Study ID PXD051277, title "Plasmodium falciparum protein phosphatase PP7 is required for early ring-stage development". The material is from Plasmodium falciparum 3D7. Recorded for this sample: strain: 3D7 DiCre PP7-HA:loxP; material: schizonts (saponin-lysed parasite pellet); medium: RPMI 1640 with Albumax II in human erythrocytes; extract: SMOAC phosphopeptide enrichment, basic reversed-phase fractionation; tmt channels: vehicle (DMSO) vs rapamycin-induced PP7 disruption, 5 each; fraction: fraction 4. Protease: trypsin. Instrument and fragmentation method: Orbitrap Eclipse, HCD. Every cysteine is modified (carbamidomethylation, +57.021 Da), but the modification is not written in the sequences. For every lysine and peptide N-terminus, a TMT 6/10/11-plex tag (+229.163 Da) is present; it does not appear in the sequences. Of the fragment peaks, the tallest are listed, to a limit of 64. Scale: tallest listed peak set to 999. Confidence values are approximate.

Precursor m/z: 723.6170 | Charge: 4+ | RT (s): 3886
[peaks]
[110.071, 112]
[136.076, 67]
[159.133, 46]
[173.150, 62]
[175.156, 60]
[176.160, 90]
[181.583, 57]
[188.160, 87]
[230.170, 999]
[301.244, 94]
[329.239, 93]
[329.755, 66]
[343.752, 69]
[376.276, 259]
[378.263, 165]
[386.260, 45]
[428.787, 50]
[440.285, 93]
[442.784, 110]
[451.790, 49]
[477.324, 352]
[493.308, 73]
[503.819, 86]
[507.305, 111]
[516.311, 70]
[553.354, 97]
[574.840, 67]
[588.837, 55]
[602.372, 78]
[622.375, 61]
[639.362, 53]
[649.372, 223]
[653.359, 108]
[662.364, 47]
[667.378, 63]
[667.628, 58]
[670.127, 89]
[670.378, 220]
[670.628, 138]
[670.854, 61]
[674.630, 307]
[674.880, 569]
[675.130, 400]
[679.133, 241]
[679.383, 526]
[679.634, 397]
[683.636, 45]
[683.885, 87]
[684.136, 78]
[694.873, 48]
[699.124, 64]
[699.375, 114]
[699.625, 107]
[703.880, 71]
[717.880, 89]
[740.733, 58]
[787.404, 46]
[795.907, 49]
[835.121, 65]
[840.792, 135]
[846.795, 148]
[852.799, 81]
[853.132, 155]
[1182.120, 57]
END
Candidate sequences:
- VKS[Phospho]EEYEES[Phospho]SVKGDTK (0.50)
- VKS[Phospho]EEYEESS[Phospho]VKGDTK (0.45)
Observed mass: 2890.439 Da
Interpreted peaks under the best match: 136.08 imm(Y) | 230.17 whole tag | 301.24 a1+ | 329.24 b1+ | 343.75 b2++ | 376.28 y1+ | 378.26 b3-H3PO4++ | 442.78 b4-H3PO4++ | 477.32 y2+ | 503.82 y5++ | 507.31 b5-H3PO4++ | 553.35 y6++ | 588.84 b6-H3PO4++ | 649.37 y4+ | 653.36 b7-H3PO4++ | 699.12 p-H3PO4++++ | 699.38 p-H3PO4++++ isotope | 699.63 p-H3PO4++++ 2nd isotope | 717.88 b8-H3PO4++